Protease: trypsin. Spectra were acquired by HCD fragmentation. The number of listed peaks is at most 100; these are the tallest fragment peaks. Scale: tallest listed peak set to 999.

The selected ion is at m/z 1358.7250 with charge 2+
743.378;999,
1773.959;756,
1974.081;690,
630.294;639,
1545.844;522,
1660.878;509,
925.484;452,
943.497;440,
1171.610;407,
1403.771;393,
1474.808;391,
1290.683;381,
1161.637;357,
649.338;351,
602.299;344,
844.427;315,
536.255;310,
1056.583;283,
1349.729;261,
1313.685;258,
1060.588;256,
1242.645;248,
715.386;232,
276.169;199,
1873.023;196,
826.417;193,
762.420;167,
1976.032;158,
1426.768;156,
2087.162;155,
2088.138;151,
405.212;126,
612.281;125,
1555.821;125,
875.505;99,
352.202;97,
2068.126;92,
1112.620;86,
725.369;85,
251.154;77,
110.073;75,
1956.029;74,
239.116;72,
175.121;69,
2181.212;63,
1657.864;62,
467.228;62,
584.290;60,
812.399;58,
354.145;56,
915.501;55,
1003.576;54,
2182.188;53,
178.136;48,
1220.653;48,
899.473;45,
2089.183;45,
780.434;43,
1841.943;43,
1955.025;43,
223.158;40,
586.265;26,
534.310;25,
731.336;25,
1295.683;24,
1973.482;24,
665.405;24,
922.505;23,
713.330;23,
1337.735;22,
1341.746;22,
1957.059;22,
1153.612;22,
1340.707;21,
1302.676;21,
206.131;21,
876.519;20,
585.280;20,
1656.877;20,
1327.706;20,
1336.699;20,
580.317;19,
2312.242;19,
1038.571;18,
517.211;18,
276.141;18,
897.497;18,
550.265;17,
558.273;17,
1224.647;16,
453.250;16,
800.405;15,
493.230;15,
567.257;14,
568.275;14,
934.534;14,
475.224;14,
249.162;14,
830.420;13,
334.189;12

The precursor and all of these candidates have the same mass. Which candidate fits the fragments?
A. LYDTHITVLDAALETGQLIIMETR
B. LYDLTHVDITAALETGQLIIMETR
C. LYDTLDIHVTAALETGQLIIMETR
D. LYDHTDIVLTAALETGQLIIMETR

The answer is LYDTHITVLDAALETGQLIIMETR, option A. Matched b and y ion counts: 38 for A, 28 for B, 28 for C and 28 for D.

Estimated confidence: almost certain, 99%
Identified fragments: 175.12 is y1, 276.17 is y2, 405.21 is y3, 536.26 is y4, 649.34 is y5, 762.42 is y6, 875.51 is y7, 1003.58 is y8, 1060.59 is y9, 1161.64 is y10, 1290.68 is y11, 1403.77 is y12, 1474.81 is y13, 1545.84 is y14, 1660.88 is y15, 1773.96 is y16, 1873.02 is y17, 1974.08 is y18, 2087.16 is y19, 1112.62 is y20 2+, 1220.65 is y22 2+, 493.23 is b4, 630.29 is b5, 743.38 is b6, 844.43 is b7, 943.50 is b8, 1056.58 is b9, 1171.61 is b10, 1242.65 is b11, 1313.69 is b12, 1426.77 is b13, 1555.82 is b14, 1656.88 is b15, 1841.94 is b17, 1955.03 is b18, 2068.13 is b19, 2181.21 is b20, 2312.24 is b21, 1957.06 is y18-NH3, 475.22 is b4-H2O, 612.28 is b5-H2O, 725.37 is b6-H2O, 826.42 is b7-H2O, 925.48 is b8-H2O, 1038.57 is b9-H2O, 1153.61 is b10-H2O, 1224.65 is b11-H2O, 1295.68 is b12-H2O, 249.16 is a2, 602.30 is a5, 715.39 is a6, 915.50 is a8, 1349.73 is p-H2O 2+, 223.16 is int. HI-CO, 239.12 is int. TH, 251.15 is int. HI, 334.19 is int. THI-H2O, 352.20 is int. THI, 354.15 is int. DTH, 453.25 is int. THIT, 467.23 is int. DTHI, 517.21 is int. YDTH, 110.07 is imm. H, 1956.03 is b18 isotope